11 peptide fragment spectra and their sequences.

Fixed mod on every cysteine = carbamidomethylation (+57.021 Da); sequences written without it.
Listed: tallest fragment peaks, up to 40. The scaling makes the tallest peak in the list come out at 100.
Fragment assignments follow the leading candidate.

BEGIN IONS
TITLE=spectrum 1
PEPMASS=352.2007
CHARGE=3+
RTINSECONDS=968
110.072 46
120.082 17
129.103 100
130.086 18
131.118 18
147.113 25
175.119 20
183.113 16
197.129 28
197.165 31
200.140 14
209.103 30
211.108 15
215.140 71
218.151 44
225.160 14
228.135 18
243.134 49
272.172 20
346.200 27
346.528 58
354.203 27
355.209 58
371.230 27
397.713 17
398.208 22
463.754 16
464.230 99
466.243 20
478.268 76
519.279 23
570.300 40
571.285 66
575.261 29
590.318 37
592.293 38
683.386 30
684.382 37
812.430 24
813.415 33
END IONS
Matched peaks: {"147.113": "y1+ +K", "218.151": "y2+ +A", "355.209": "y3+ +H", "571.285": "y5+ +SQ(deam)", "813.415": "y7+ +EI", "463.754": "y8++ +I", "371.230": "b3+ +KIE", "129.103": "y1-H2O+", "130.086": "y1-NH3+", "200.140": "y2-H2O+", "466.243": "y4-H2O+", "398.208": "y7-H2O++", "225.160": "b2-NH3+", "354.203": "b3-NH3+", "346.200": "precursor-H2O+++", "346.528": "precursor-NH3+++", "110.072": "imm(H)"}
Possible peptides:
#1 KIEISQ(deam)HAK, 0.99
Precursor error: -1.5 ppm
Share of listed intensity explained: 44%
From protein: Large ribosomal subunit protein eL43 (RPL37A, P61513)

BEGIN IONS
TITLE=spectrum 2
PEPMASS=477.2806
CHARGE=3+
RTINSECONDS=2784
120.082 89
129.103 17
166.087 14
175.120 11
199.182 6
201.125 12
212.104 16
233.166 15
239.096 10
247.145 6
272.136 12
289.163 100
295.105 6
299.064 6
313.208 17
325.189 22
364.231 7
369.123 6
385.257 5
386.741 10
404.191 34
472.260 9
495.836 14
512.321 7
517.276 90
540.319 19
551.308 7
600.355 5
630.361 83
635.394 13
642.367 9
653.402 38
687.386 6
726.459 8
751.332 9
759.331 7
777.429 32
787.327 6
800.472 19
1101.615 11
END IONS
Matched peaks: {"175.120": "y1+ +R", "289.163": "y2+ +N", "404.191": "y3+ +N(deam)", "517.276": "y4+ +L", "630.361": "y5+ +I", "777.429": "y6+ +F", "1101.615": "y9+ +PNI", "551.308": "y9++", "201.125": "b2+ +LS", "540.319": "b5+ +KPN", "653.402": "b6+ +I", "800.472": "b7+ +F", "272.136": "y2-NH3+", "635.394": "b6-H2O+", "512.321": "a5+", "212.104": "PN internal", "325.189": "PNI internal", "472.260": "PNIF internal", "120.082": "imm(F)"}
Possible peptides:
#1 LSKPNIFILN(deam)NR, 0.99
Precursor error: +7.7 ppm
Share of listed intensity explained: 77%
From protein: Mitofusin-1 (MFN1, Q8IWA4)

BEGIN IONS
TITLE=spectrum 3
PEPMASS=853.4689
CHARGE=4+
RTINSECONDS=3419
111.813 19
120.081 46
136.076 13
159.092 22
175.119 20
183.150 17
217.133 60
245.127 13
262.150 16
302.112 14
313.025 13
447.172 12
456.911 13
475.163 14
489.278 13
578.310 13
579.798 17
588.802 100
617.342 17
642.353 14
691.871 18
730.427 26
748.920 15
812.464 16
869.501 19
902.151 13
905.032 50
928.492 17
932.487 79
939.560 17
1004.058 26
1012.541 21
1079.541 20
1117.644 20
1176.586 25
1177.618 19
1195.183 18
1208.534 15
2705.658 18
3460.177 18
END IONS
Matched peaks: {"175.119": "y1+ +R", "262.150": "y2+ +S", "489.278": "y4+ +QV", "617.342": "y5+ +Q", "730.427": "y6+ +L", "932.487": "y8+ +SD", "1079.541": "y9+ +F", "1176.586": "y10+ +P", "588.802": "y10++", "812.464": "b15++", "1117.644": "b21++", "245.127": "y2-NH3+", "579.798": "y10-H2O++", "1004.058": "b19-NH3++", "120.081": "imm(F)"}
Possible peptides:
#1 KLPPLPSLTSQPHQVLASEPIPFSDLQQVSR at M+1, 0.90
Share of listed intensity explained: 48%
From protein: Ragulator complex protein LAMTOR1 (LAMTOR1, Q6IAA8)

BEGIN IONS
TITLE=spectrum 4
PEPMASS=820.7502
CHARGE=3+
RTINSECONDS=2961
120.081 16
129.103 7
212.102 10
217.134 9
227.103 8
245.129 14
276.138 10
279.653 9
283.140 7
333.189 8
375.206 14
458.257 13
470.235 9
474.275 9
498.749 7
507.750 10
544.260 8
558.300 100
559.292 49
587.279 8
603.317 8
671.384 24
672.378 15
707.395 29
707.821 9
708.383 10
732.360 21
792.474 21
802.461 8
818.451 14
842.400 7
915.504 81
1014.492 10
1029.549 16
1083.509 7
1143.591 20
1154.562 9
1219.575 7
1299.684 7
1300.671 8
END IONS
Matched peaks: {"333.189": "y3+ +ASR", "558.300": "y5+ +PQ", "279.653": "y5++", "671.384": "y6+ +L", "818.451": "y7+ +F", "915.504": "y8+ +P", "458.257": "y8++", "1029.549": "y9+ +N", "1143.591": "y10+ +N", "1299.684": "y12+ +GV", "276.138": "b2+ +M(ox)K", "375.206": "b3+ +V", "474.275": "b4+ +V", "603.317": "b5+ +E", "732.360": "b6+ +E", "1014.492": "b9+ +PNA", "507.750": "b9++", "498.749": "b9-H2O++", "212.102": "PN internal", "217.134": "PF-CO internal", "227.103": "EP internal", "245.129": "PF internal", "283.140": "PNA internal", "120.081": "imm(F)"}
Possible peptides:
#1 M(ox)KVVEEPNAFGVNNPFLPQASR, 0.99
Precursor error: +0.8 ppm
Share of listed intensity explained: 68%
From protein: N-acetylglucosamine-1-phosphotransferase subunit gamma (GNPTG, Q9UJJ9)

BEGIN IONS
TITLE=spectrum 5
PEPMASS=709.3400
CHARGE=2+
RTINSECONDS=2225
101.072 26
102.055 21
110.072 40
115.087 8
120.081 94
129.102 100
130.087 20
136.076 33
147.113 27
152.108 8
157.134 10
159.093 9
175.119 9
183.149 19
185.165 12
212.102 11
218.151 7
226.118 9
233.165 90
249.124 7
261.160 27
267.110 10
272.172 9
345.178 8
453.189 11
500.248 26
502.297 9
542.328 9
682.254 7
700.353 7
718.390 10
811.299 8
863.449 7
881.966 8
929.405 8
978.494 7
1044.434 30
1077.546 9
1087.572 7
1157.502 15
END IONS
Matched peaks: {"147.113": "y1+ +K", "500.248": "y4+ +HES", "929.405": "y7+ +NEW", "1044.434": "y8+ +N(deam)", "1157.502": "y9+ +I", "261.160": "b2+ +IF", "129.102": "y1-H2O+", "130.087": "y1-NH3+", "345.178": "y3-H2O+", "233.165": "a2+", "267.110": "HE internal", "453.189": "EWH internal", "102.055": "imm(E)", "110.072": "imm(H)", "120.081": "imm(F)", "159.093": "imm(W)"}
Possible peptides:
#1 IFIN(deam)NEWHESK, 0.95
Precursor error: -1.4 ppm
Share of listed intensity explained: 68%
From protein: Retinaldehyde dehydrogenase 3 (ALDH1A3, P47895)

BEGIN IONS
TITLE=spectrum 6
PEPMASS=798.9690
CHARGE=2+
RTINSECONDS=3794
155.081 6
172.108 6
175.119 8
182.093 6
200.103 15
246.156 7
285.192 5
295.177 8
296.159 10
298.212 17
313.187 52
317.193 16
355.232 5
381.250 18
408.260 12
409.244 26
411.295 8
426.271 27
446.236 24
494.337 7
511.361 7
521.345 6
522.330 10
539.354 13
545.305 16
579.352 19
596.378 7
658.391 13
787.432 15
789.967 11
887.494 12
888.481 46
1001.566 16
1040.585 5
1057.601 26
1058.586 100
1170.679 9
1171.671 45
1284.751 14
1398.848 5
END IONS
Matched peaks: {"175.119": "y1+ +R", "246.156": "y2+ +A", "317.193": "y3+ +A", "446.236": "y4+ +E", "545.305": "y5+ +V", "658.391": "y6+ +L", "787.432": "y7+ +Q(deam)", "888.481": "y8+ +T", "1001.566": "y9+ +L", "1058.586": "y10+ +G", "1171.671": "y11+ +L", "1284.751": "y12+ +L", "200.103": "b2+ +QA", "313.187": "b3+ +L", "426.271": "b4+ +L", "539.354": "b5+ +L", "596.378": "b6+ +G", "1040.585": "y10-H2O+", "182.093": "b2-H2O+", "295.177": "b3-H2O+", "296.159": "b3-NH3+", "408.260": "b4-H2O+", "409.244": "b4-NH3+", "521.345": "b5-H2O+", "522.330": "b5-NH3+", "579.352": "b6-NH3+", "172.108": "a2+", "285.192": "a3+", "511.361": "a5+", "789.967": "precursor-H2O++", "298.212": "ALL internal", "411.295": "ALLL internal"}
Possible peptides:
#1 QALLLGLTQ(deam)LVEAAR, 0.99
Precursor error: -0.8 ppm
Share of listed intensity explained: 87%
From protein: Soluble scavenger receptor cysteine-rich domain-containing protein SSC5D (SSC5D, A1L4H1)

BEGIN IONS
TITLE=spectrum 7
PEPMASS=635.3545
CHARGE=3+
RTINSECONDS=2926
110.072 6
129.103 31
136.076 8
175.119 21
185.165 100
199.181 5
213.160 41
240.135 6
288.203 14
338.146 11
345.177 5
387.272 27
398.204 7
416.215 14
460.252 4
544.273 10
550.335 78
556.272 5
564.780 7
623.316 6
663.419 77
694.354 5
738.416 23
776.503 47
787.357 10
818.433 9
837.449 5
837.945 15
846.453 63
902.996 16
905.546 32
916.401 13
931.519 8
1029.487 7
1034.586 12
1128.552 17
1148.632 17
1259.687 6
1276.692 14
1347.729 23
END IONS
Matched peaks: {"175.119": "y1+ +R", "288.203": "y2+ +L", "387.272": "y3+ +V", "550.335": "y4+ +Y", "663.419": "y5+ +L", "776.503": "y6+ +I", "905.546": "y7+ +E", "1034.586": "y8+ +E", "1148.632": "y9+ +N", "1276.692": "y10+ +Q", "1347.729": "y11+ +A", "738.416": "y12++ +K", "846.453": "y14++ +SE", "902.996": "y15++ +L", "213.160": "b2+ +VL", "1128.552": "b10+", "564.780": "b10++", "837.449": "y14-H2O++", "837.945": "y14-NH3++", "556.272": "b10-NH3++", "185.165": "a2+", "345.177": "SEK internal", "416.215": "SEKA internal", "136.076": "imm(Y)"}
Possible peptides:
#1 VLSEKAQNEEILYVLR, 0.99
Precursor error: +0.1 ppm
Share of listed intensity explained: 83%
From protein: UDP-glucose:glycoprotein glucosyltransferase 2 (UGGT2, Q9NYU1)

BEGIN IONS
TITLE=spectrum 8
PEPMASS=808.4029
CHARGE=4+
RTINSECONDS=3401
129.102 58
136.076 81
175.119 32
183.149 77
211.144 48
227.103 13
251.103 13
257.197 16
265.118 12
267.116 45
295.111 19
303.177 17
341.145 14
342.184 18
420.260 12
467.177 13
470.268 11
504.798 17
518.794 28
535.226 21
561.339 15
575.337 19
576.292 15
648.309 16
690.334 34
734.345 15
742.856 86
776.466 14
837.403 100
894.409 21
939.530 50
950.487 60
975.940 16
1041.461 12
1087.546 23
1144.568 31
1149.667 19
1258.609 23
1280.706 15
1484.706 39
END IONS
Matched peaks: {"175.119": "y1+ +R", "303.177": "y2+ +Q", "576.292": "y4+ +CI", "690.334": "y5+ +N", "837.403": "y6+ +F", "950.487": "y7+ +I", "1087.546": "y8+ +H", "1144.568": "y9+ +G", "1258.609": "y10+ +N", "1484.706": "y12+ +PE", "742.856": "y12++", "894.409": "y15++ +STD", "975.940": "y16++ +Y", "1041.461": "y17++ +M", "257.197": "b2+ +KK", "129.102": "b2++", "420.260": "b3+ +Y", "776.466": "b6+ +KVE", "939.530": "b7+ +Y", "470.268": "b7++", "518.794": "b8++ +P", "1149.667": "b9+ +I", "575.337": "b9++", "1280.706": "b10+ +M", "734.345": "y12-NH3++", "183.149": "PI-CO internal", "211.144": "PI internal", "227.103": "PE internal", "251.103": "YS internal", "267.116": "MY-CO internal", "295.111": "MY internal", "341.145": "PEN internal", "342.184": "PIM internal", "467.177": "YSTD internal", "535.226": "PENGH internal", "648.309": "PENGHI internal", "136.076": "imm(Y)"}
Possible peptides:
#1 KKYKVEYPIMYSTDPENGHIFNCIQR, 0.99
Precursor error: +4.2 ppm
Share of listed intensity explained: 96%
From protein: Glutathione S-transferase 3, mitochondrial (MGST3, O14880)

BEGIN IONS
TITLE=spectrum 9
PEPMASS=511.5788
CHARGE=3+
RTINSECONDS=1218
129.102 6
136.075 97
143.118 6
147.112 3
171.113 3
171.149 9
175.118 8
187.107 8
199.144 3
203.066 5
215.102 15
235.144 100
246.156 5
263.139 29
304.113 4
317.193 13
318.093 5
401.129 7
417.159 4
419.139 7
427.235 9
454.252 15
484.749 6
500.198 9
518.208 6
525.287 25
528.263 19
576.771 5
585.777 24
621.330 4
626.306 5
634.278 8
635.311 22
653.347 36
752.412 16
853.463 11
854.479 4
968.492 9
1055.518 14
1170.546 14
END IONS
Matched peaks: {"175.118": "y1+ +R", "246.156": "y2+ +A", "317.193": "y3+ +A", "454.252": "y4+ +H", "525.287": "y5+ +A", "653.347": "y6+ +Q", "752.412": "y7+ +V", "853.463": "y8+ +T", "427.235": "y8++", "968.492": "y9+ +D", "484.749": "y9++", "1055.518": "y10+ +S", "528.263": "y10++", "1170.546": "y11+ +D", "585.777": "y11++", "635.311": "y12++ +V", "263.139": "b2+ +YV", "576.771": "y11-H2O++", "626.306": "y12-H2O++", "235.144": "a2+", "171.149": "VV-CO internal", "187.107": "VD-CO internal", "199.144": "VV internal", "203.066": "DS internal", "215.102": "VD internal", "304.113": "SDT internal", "318.093": "DSD internal", "417.159": "VDSD internal", "419.139": "DSDT internal", "136.075": "imm(Y)"}
Possible peptides:
#1 YVVDSDTVQAHAAR at M+1, 0.90
Share of listed intensity explained: 91%
From protein: Synaptopodin-2 (SYNPO2, Q9UMS6)

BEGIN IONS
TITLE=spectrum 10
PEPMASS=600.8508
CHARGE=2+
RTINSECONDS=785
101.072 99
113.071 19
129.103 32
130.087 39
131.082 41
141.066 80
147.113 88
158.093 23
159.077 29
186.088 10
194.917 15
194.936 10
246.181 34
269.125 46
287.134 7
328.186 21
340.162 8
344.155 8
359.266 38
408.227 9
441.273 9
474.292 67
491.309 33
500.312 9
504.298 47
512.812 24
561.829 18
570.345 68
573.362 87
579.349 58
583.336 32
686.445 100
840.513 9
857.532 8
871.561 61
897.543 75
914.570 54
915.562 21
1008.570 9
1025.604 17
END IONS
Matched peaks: {"147.113": "y1+ +K", "246.181": "y2+ +V", "359.266": "y3+ +L", "474.292": "y4+ +D", "573.362": "y5+ +V", "686.445": "y6+ +I", "914.570": "y8+ +GK(carb)", "159.077": "b2+ +GT", "287.134": "b3+ +Q", "344.155": "b4+ +G", "129.103": "y1-H2O+", "130.087": "y1-NH3+", "840.513": "y7-NH3+", "897.543": "y8-NH3+", "1025.604": "y9-NH3+", "512.812": "y9-H2O++", "141.066": "b2-H2O+", "269.125": "b3-H2O+", "131.082": "a2+", "158.093": "QG-CO internal", "186.088": "QG internal", "328.186": "IVD internal", "441.273": "IVDL internal", "101.072": "imm(Q)"}
Possible peptides:
#1 GTQGK(carb)IVDLVK, 0.99
Precursor error: -0.3 ppm
Share of listed intensity explained: 71%
From protein: Alpha-1-antitrypsin (SERPINA1, P01009)

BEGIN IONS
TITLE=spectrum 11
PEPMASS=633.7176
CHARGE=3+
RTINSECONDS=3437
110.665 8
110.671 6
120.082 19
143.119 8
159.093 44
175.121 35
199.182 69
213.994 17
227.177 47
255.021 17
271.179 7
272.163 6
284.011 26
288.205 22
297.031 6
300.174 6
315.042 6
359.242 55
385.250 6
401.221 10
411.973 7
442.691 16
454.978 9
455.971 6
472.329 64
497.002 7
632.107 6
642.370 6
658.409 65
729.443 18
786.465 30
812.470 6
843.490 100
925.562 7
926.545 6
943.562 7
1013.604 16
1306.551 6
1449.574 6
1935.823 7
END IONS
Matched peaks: {"175.121": "y1+ +R", "288.205": "y2+ +L", "359.242": "y3+ +A", "472.329": "y4+ +L", "658.409": "y5+ +W", "729.443": "y6+ +A", "786.465": "y7+ +G", "843.490": "y8+ +G", "1013.604": "y10+ +GL", "227.177": "b2+ +LL", "943.562": "b10+", "271.179": "y2-NH3+", "925.562": "b10-H2O+", "199.182": "a2+", "272.163": "ITG internal", "300.174": "WL internal", "385.250": "LITG internal", "120.082": "imm(F)", "159.093": "imm(W)"}
Possible peptides:
#1 LLITGLFGAGLGGAWLALR, 0.99
Precursor error: +8.8 ppm
Share of listed intensity explained: 77%
From protein: Protein SCO2 homolog, mitochondrial (SCO2, O43819)

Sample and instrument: Species sampled: Homo sapiens. The peptides result from digestion with trypsin. Tandem mass spectra were obtained by HCD.